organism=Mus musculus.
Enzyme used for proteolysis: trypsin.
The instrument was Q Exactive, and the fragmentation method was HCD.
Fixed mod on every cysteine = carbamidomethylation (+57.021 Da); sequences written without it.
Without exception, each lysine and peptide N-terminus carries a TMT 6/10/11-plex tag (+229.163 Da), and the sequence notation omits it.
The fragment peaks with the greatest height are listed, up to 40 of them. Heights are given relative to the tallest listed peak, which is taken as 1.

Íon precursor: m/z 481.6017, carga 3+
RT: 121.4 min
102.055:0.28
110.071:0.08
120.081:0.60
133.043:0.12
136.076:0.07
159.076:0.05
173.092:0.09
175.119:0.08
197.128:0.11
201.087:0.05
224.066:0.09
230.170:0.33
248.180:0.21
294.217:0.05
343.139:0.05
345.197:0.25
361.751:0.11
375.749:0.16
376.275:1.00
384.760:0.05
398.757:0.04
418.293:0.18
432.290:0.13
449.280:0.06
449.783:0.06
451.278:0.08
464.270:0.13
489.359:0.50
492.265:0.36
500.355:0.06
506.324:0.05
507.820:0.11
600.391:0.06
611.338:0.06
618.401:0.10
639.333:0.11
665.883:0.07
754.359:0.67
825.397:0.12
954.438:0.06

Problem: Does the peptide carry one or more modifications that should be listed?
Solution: None to report.

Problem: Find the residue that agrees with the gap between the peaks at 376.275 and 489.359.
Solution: Peak-to-peak difference 113.084; matches leucine or isoleucine (L/I), residue mass 113.084.

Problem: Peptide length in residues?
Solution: Residue count: 8.

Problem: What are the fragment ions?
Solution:
m/z 102.055: imm E
m/z 120.081: imm F
m/z 173.092: internal-AE-CO
m/z 201.087: internal-AE
m/z 230.170: tag ion
m/z 345.197: b1
m/z 376.275: y1
m/z 464.270: a2
m/z 489.359: y2
m/z 492.265: b2
m/z 600.391: y3-H2O
m/z 611.338: a3
m/z 618.401: y3
m/z 639.333: b3
m/z 754.359: b4
m/z 825.397: b5
m/z 954.438: b6

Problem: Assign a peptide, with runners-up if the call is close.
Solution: DFFDAEIK
Match confidence: confident